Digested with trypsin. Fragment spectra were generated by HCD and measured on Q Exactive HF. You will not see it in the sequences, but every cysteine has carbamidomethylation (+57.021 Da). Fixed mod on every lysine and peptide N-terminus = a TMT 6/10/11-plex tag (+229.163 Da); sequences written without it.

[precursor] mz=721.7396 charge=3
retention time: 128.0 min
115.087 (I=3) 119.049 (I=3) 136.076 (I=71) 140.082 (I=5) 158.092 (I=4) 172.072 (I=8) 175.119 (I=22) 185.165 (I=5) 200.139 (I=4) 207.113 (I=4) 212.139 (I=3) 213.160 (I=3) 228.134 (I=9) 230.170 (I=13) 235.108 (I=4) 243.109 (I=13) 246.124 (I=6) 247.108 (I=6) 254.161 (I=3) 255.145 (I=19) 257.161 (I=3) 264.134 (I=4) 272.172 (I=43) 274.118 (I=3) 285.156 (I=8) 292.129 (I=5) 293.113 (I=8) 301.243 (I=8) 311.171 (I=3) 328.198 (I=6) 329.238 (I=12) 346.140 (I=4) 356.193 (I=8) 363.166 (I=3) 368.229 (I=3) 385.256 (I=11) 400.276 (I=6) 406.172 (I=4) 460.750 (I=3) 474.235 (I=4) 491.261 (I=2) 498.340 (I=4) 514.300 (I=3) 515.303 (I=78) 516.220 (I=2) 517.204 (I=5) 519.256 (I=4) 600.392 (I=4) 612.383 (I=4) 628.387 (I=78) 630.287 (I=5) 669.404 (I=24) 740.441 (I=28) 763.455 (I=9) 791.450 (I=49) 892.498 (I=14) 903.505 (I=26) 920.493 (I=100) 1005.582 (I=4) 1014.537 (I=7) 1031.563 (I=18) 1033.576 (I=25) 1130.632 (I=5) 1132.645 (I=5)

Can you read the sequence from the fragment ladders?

At charge 3+, a precursor m/z of 721.7396 gives a neutral mass of 2162.197 Da.

y ladder from the C-terminus, baseline water + proton = 19.018:
y1 175.119: +156.101 = R
y2 272.172: +97.053 = P
y3 385.256: +113.084 = L/I
y4 498.340: +113.084 = L/I
y5 612.383: +114.043 = N
y6 669.404: +57.021 = G
y7 740.441: +71.037 = A
y8 903.505: +163.064 = Y
y9 1031.563: +128.058 = Q
y10 1130.632: +99.069 = V
Last y ion to whole peptide (MH+): 1032.57 = a gap that this step does not resolve

Stepping through the b ions from the N-terminus, beginning from a proton (1.007):
b1 329.238: +328.231 = V with the terminal +229.16
b2 400.276: +71.038 = A
b3 515.303: +115.027 = D
b4 628.387: +113.084 = L/I
b5 791.450: +163.063 = Y
b6 920.493: +129.043 = E
b7 1033.576: +113.083 = L/I
b8 1132.645: +99.069 = V

The peptide that matches is VADLYELVQYAGNIIPR, with a calculated mass of 2162.194 Da. Caveat: nothing in these steps tells L from I.

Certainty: very high
Interpreted peaks: 920.493 (b6), 628.387 (b4), 515.303 (b3), 136.076 (immonium Y), 791.450 (b5), 272.172 (y2), 740.441 (y7), 903.505 (y8), 1033.576 (b7), 669.404 (y6), 175.119 (y1), 255.145 (y2-NH3), 1031.563 (y9), 892.498 (a6), 243.109 (internal-AGN), 230.170 (intact tag), 329.238 (b1), 385.256 (y3), 763.455 (a5), 228.134 (internal-VQ), 356.193 (internal-AGNI), 301.243 (a1), 293.113 (internal-YE), 172.072 (internal-GN), 285.156 (internal-GNI), 1014.537 (y9-NH3), 400.276 (b2), 1130.632 (y10), 185.165 (internal-LV-CO), 1132.645 (b8), 292.129 (internal-QY), 406.172 (internal-YAGN), 264.134 (internal-QY-CO), 207.113 (internal-YA-CO), 612.383 (y5), 158.092 (y1-NH3), 200.139 (internal-VQ-CO), 235.108 (internal-YA), 498.340 (y4), 600.392 (a4), 1005.582 (a7), 368.229 (y3-NH3), 213.160 (internal-LV), 254.161 (y2-H2O), 363.166 (internal-QYA)